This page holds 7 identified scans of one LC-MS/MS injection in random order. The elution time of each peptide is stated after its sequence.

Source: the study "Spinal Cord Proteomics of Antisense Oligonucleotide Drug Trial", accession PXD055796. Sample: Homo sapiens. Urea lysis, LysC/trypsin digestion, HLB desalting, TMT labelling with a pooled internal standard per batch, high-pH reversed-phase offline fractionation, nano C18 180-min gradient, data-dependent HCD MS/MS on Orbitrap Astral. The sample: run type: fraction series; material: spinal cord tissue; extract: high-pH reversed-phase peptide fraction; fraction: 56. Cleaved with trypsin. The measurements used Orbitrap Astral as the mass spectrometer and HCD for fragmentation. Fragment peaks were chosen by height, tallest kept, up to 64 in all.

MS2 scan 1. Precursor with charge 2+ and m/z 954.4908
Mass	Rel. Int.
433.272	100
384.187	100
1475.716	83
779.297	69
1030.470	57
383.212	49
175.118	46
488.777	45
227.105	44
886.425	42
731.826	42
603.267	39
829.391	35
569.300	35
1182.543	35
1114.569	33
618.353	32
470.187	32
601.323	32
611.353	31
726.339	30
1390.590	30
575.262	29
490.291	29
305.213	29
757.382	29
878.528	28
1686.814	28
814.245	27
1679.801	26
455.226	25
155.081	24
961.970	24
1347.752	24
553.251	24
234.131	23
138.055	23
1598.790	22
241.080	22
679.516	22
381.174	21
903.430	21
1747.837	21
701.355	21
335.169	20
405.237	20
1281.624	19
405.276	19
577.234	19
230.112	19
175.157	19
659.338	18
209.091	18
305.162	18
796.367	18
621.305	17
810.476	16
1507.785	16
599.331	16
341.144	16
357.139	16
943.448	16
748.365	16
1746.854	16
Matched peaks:
175.12 → y1
305.21 → cleaved tag
384.19 → y3-NH3
405.28 → a1
433.27 → b1
455.23 → y4-NH3
490.29 → b2
569.30 → y5
601.32 → b3-NH3
618.35 → b3
757.38 → y7
886.43 → y8
1030.47 → y10
1475.72 → y14
1507.79 → b12
Peptide call: [+304.2071]-QGQFLGSETSPAPER
Est. probability: 99%
RT: 3.7 min

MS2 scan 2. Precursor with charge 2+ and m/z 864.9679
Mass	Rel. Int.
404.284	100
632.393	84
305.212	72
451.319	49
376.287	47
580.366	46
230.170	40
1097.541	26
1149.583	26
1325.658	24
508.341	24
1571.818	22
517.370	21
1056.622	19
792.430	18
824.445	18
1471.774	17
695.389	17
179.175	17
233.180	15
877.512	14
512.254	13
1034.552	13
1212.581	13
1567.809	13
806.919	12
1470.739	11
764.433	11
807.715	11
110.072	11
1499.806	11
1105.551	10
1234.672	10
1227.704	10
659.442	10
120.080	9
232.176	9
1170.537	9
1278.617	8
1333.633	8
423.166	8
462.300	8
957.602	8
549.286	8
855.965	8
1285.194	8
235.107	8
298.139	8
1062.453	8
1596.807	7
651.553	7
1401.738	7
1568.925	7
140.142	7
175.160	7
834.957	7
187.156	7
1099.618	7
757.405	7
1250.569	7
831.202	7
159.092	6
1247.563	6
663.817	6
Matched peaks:
376.29 → a1
404.28 → b1
451.32 → y1
517.37 → b2
549.29 → y6^2
580.37 → y2
632.39 → b3
695.39 → y3
764.43 → a4
792.43 → b4
824.45 → y4
855.97 → precursor-H2O^2
1034.55 → b6
1097.54 → y6
1149.58 → b7
1212.58 → y7
1278.62 → b8
1325.66 → y8
Peptide call: [+304.2071]-VIDC[+57.0215]LEDEK[+304.2071]
Est. probability: 99%
RT: 7.6 min

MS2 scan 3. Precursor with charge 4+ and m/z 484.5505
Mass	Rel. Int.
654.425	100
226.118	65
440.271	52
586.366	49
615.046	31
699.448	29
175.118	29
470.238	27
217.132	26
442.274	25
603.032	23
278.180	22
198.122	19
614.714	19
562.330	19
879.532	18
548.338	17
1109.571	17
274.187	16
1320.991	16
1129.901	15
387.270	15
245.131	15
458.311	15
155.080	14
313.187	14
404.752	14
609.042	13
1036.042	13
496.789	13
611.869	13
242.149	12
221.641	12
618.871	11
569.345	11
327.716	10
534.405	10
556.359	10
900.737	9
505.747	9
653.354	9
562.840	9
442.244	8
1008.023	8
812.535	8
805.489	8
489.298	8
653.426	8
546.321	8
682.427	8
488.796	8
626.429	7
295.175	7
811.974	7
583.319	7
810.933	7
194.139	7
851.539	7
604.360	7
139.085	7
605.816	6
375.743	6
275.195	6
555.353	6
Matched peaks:
155.08 → internal PG
175.12 → y1
194.14 → y3^2
221.64 → b1^2
226.12 → internal PGA
242.15 → internal LQ
274.19 → y2
278.18 → b2^2
313.19 → internal LQA
327.72 → b3^2
387.27 → y3
404.75 → b5^2
440.27 → b6^2
442.27 → b1
458.31 → y4
470.24 → internal PGAPF
488.80 → b7^2
489.30 → b7^2 13C
555.35 → b2
562.33 → b8^2
569.35 → y5-NH3
583.32 → internal PGAPFL
586.37 → y5
618.87 → b9^2
626.43 → a3
654.43 → b3
682.43 → y6-NH3
699.45 → y6
812.54 → y7
851.54 → a6
879.53 → b6
Peptide call: [+304.2071]-HLVPGAPFLLQALVR
Est. probability: 99%
RT: 13.7 min

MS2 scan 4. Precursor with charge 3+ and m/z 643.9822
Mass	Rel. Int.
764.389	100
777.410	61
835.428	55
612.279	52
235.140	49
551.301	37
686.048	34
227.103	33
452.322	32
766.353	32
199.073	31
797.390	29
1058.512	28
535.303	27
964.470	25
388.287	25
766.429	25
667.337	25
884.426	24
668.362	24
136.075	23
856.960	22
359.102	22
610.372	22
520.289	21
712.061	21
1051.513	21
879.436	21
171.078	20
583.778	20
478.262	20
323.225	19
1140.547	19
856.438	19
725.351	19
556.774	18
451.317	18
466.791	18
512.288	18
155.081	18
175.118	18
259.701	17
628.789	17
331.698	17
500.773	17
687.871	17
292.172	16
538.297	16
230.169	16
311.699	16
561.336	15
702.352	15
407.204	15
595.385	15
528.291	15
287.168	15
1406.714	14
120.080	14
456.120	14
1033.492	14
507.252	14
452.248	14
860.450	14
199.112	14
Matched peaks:
136.08 → imm Y
175.12 → y1
407.20 → y3-H2O
452.25 → b1
520.29 → y4-H2O
538.30 → y4
612.28 → b2
667.34 → y5
702.35 → b4-CH4SO
764.39 → y6
766.35 → b4
835.43 → y7
879.44 → b5
964.47 → y8
1033.49 → y9-H2O
Peptide call: [+304.2071]-M[+15.9949]C[+57.0215]PGLSEAPELYSR
Est. probability: 99%
RT: 5.8 min

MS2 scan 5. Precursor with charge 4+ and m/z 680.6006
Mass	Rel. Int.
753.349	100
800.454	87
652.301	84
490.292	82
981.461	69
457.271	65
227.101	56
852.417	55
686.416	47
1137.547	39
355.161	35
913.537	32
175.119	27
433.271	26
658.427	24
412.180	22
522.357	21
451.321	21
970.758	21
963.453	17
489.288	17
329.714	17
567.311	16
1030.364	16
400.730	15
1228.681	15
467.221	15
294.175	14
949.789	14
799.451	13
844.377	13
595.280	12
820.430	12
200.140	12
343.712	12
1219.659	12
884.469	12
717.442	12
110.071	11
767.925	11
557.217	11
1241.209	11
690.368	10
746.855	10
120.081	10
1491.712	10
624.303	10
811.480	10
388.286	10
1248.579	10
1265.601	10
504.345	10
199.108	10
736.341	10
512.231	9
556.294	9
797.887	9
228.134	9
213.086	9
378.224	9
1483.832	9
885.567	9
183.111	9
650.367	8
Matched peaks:
175.12 → y1
199.11 → internal PE-CO
200.14 → internal NL-CO
213.09 → internal DP
227.10 → internal PE
228.13 → internal NL
355.16 → internal PEQ
412.18 → internal PEQG
433.27 → b1
467.22 → y3
490.29 → b2
595.28 → y4
624.30 → y11-H2O^2
652.30 → y5
686.42 → b4
753.35 → y6
800.45 → b5
852.42 → y7
913.54 → b6
963.45 → y8-H2O
981.46 → y8
1137.55 → y10
1228.68 → b9
1248.58 → y11-NH3
1265.60 → y11
1491.71 → y13
Peptide call: [+304.2071]-QGPVNLLSDPEQGVEVTGQYER
Est. probability: 99%
RT: 9.9 min

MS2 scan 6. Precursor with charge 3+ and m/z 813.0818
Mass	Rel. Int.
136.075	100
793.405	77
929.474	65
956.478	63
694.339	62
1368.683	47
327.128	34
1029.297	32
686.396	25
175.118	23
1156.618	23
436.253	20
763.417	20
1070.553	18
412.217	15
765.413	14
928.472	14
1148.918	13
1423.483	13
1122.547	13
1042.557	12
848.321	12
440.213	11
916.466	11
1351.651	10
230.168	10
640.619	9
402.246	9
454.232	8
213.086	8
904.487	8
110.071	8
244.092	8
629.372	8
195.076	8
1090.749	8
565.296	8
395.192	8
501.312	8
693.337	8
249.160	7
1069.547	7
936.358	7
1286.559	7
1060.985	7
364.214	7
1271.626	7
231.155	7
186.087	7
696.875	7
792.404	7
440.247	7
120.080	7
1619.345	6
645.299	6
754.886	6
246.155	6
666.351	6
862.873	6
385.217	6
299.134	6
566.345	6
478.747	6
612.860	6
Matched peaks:
136.08 → imm Y
175.12 → y1
186.09 → internal GQ
213.09 → internal PD
244.09 → internal NE
327.13 → internal PDN
385.22 → y3-NH3
402.25 → y3
436.25 → b1
440.21 → internal LPDN
501.31 → y4
565.30 → b2
629.37 → y5
666.35 → a3
686.40 → y6
694.34 → b3
765.41 → a4
793.41 → b4
928.47 → a5
929.47 → y8
956.48 → b5
1042.56 → y9
1069.55 → b6
1271.63 → y11
1351.65 → y12-NH3
1368.68 → y12
Peptide call: [+304.2071]-MEEVYLPDNINEGQVQVR
Est. probability: 99%
RT: 9.8 min

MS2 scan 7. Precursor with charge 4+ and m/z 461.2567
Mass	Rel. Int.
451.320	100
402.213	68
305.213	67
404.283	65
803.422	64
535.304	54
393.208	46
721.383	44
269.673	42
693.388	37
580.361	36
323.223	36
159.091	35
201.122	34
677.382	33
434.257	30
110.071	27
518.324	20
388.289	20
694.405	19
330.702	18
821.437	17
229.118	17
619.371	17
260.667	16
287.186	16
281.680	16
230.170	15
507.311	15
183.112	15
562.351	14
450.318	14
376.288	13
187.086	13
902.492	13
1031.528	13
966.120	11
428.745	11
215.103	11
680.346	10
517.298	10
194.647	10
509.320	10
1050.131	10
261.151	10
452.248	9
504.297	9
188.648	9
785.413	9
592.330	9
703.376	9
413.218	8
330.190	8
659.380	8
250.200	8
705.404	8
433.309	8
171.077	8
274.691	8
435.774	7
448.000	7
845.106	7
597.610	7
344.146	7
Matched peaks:
281.68 → y2-H2O^2
305.21 → cleaved tag
344.15 → internal DVE
376.29 → a1
404.28 → b1
433.31 → a2
451.32 → y1
518.32 → b3
562.35 → y2-H2O
580.36 → y2
619.37 → b4
677.38 → y3-NH3
694.41 → y3
803.42 → b6-H2O
821.44 → b6
902.49 → b7-H2O
1031.53 → b8-H2O
Peptide call: [+304.2071]-VGGTSDVEVNEK[+304.2071]
Est. probability: 99%
RT: 3.6 min